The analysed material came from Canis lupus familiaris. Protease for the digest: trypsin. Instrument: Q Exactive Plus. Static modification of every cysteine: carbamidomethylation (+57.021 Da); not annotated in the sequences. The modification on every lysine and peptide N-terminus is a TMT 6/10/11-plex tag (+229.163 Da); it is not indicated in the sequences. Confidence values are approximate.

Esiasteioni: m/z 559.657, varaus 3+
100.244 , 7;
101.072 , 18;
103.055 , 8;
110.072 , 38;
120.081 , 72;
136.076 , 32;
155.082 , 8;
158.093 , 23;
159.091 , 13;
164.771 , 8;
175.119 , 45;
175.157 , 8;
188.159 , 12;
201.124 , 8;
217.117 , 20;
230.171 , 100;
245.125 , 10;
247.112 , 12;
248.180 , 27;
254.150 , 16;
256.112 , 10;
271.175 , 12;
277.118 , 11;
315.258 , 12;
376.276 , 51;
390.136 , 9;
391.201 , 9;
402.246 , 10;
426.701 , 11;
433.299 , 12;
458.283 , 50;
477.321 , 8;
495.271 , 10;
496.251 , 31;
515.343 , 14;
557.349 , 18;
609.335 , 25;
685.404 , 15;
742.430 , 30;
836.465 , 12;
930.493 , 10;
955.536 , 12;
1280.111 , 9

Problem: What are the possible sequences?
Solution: IDVQGVNLLFSSR
Match probability: 0.99

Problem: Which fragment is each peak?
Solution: [(101.072, "imm. Q"), (120.081, "imm. F"), (158.093, "y1-NH3"), (175.119, "y1"), (230.171, "intact tag"), (245.125, "y2-NH3"), (315.258, "a1"), (458.283, "b2"), (496.251, "y4"), (557.349, "b3"), (609.335, "y5"), (685.404, "b4"), (742.430, "b5"), (836.465, "y7"), (955.536, "b7")]